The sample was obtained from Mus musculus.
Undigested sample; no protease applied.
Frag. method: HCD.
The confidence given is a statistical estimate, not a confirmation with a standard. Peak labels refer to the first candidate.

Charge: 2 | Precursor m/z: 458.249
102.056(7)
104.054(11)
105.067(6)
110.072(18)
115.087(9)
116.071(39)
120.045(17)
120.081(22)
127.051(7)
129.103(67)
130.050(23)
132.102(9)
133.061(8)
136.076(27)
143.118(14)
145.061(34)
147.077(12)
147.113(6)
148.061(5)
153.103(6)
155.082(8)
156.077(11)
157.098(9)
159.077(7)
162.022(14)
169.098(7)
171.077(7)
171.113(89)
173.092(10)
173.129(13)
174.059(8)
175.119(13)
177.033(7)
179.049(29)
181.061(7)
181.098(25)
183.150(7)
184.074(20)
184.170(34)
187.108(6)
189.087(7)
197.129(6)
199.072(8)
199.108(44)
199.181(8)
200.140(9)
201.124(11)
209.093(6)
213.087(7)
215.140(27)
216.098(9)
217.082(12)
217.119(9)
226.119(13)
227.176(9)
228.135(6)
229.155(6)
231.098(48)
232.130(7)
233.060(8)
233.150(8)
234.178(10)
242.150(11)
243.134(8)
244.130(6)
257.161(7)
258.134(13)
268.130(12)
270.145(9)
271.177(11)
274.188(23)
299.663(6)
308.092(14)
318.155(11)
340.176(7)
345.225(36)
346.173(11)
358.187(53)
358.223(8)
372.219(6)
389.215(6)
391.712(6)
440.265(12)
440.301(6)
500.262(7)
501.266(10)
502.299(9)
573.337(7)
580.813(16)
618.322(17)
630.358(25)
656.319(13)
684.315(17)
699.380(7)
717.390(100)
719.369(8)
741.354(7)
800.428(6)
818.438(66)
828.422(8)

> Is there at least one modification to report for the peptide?
No modification to report.

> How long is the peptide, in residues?
It has 9 residues.

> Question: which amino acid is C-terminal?
That is valine (V).

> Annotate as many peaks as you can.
{"274.19": "y2+ +RV", "389.22": "y3+ +D", "502.30": "y4+ +L", "573.34": "y5+ +A", "630.36": "y6+ +G", "717.39": "y7+ +S", "818.44": "y8+ +T", "199.11": "b2+ +PT", "257.16": "y2-NH3+", "699.38": "y7-H2O+", "800.43": "y8-H2O+", "181.10": "b2-H2O+", "268.13": "b3-H2O+", "171.11": "a2+", "216.10": "internal SGA", "242.15": "internal GAL"}

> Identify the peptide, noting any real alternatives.
PTSGALDRV (99%)

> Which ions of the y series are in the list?
y2, y3, y4, y5, y6, y7 and y8.

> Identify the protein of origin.
Phosphoglucomutase-1 (Pgm1, Q9D0F9), residues 336 to 344.

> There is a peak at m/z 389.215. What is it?
The annotation at m/z 389.215 is y3+, which stands for the last 3 residues (DRV), charge 1+.